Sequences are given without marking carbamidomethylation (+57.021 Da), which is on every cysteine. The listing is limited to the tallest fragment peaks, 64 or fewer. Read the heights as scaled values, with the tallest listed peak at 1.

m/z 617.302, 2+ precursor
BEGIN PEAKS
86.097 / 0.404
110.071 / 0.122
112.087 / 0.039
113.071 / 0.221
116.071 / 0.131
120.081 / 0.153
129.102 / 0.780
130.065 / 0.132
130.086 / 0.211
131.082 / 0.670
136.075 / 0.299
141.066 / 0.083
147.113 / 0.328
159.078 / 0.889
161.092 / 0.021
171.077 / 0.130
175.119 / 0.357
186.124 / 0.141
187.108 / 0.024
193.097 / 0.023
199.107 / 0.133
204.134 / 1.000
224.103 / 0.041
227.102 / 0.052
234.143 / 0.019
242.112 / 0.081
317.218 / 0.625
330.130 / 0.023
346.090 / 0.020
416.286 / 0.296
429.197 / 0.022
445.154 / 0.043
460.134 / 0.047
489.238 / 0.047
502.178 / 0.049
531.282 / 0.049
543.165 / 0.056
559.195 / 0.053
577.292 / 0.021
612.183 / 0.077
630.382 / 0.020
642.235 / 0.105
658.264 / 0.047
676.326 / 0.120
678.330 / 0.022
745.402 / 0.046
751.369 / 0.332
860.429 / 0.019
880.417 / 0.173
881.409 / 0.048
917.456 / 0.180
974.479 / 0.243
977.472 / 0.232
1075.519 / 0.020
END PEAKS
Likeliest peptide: ASTGGDDDVVIGK
Match probability: 0.99
Mods: none
Molecular formula: C50H84N14O22
Intensity explained: 65%
Stretches of unproven order: A1-S2, D8-V9
Peak annotations:
147.113 → y1 +K
204.134 → y2 +G
317.218 → y3 +I
416.286 → y4 +V
630.382 → y6 +DV
745.402 → y7 +D
860.429 → y8 +D
917.456 → y9 +G
974.479 → y10 +G
1075.519 → y11 +T
159.078 → b2 +AS
129.102 → y1-H2O
130.086 → y1-NH3
186.124 → y2-H2O
187.108 → y2-NH3
141.066 → b2-H2O
242.112 → b3-H2O
131.082 → a2
330.130 → internal DDV
346.090 → internal DDD
429.197 → internal DDVV
445.154 → internal DDDV
86.097 → L/I immonium

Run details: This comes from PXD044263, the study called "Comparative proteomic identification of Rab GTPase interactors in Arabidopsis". Source organism: Arabidopsis thaliana. Experimental condition: strain: Col-0; material: roots; treatment: naphthyl acetic acid; dose: 5 µM; time: 3 days after treatment (17 days growth); medium: 0.3x Murashige and Skoog, 1% sucrose, liquid; extract: anti-GFP co-immunoprecipitation of crosslinked microsomes. Cleavage enzyme: trypsin. Instrument of acquisition: Q Exactive.